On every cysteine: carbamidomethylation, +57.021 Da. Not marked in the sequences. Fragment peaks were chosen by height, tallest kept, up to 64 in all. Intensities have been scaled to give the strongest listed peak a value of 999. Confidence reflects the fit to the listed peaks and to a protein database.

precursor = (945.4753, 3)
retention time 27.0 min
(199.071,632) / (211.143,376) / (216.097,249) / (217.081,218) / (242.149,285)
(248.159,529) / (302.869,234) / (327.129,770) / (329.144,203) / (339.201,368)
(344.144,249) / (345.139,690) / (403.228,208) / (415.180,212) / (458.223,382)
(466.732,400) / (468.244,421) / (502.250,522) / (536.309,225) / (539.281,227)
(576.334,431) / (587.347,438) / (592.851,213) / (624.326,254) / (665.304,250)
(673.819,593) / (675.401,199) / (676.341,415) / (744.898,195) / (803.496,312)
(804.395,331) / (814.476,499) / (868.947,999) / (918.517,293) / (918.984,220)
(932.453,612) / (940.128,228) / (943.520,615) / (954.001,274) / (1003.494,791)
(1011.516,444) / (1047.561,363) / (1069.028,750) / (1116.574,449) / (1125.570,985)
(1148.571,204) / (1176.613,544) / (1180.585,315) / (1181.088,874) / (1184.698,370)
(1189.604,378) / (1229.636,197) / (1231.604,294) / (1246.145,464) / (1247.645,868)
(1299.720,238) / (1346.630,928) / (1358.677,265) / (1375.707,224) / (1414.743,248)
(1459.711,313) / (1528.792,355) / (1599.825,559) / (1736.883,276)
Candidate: (+26)-ALQEAHQQALDDLQAEEDKVNTLTK 75%; anything else 25%
Neutral mass: 2833.404 Da
Fragment annotation:
211.143  b2
216.097  int NT
242.149  int LQ
248.159  y2
329.144  int QEA
339.201  b3
344.144  int LDD
415.180  int ALDD
458.223  b8-NH3^2+
466.732  b8^2+
468.244  b4
502.250  b9^2+
539.281  b5
576.334  y5
624.326  y11^2+
665.304  b12-NH3^2+
673.819  b12^2+
675.401  y6
676.341  b6
744.898  y13^2+
803.496  y7
804.395  b7
918.517  y8
932.453  b8
1003.494  b9
1047.561  y9
1116.574  b10
1148.571  y20^2+
1176.613  y10
1229.636  y11-H2O
1231.604  b11
1247.645  y11
1346.630  b12
1358.677  y12-NH3
1375.707  y12
1459.711  b13

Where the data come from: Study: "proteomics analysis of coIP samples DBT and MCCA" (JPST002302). This sample is of Mus musculus origin. Experimental condition: treatment: anti-MCCA antibody pull-down. Protease for the digest: trypsin. Mass spectrometer Q Exactive, fragmentation HCD.